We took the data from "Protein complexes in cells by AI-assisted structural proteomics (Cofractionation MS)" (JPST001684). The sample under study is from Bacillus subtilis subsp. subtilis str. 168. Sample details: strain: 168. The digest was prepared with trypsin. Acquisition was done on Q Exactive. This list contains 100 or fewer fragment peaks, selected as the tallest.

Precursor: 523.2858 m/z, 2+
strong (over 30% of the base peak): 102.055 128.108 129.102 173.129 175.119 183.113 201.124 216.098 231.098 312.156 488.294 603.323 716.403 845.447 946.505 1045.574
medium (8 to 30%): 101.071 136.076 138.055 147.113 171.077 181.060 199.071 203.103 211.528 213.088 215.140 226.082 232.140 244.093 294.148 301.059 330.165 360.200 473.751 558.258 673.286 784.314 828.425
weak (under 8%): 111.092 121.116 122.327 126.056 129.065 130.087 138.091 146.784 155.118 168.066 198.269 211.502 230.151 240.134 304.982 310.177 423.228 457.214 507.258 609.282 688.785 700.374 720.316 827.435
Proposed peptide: VTEIDKQGR (0.99)
Molecular formula: C43H76N14O16
Theoretical neutral mass: 1044.5564 Da
Share of listed intensity explained: 62%
Bonds covered: 8 of 8
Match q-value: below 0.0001
Protein match: Polyribonucleotide nucleotidyltransferase (pnp, P50849)
Neutral mass: 1044.557 Da
Stretches of unproven order: none
Peak labels:
603.323	y5
845.447	y7
173.129	a2
488.294	y4
183.113	b2-H2O
716.403	y6
312.156	b3-H2O
201.124	b2
231.098	int. TE
102.055	imm. E
175.119	y1
946.505	y8
473.751	y8++
203.103	int. TE-CO
232.140	y2
360.200	y3
213.088	int. TE-H2O
330.165	b3
828.425	y7-NH3
101.071	imm. Q
827.435	y7-H2O
423.228	y7++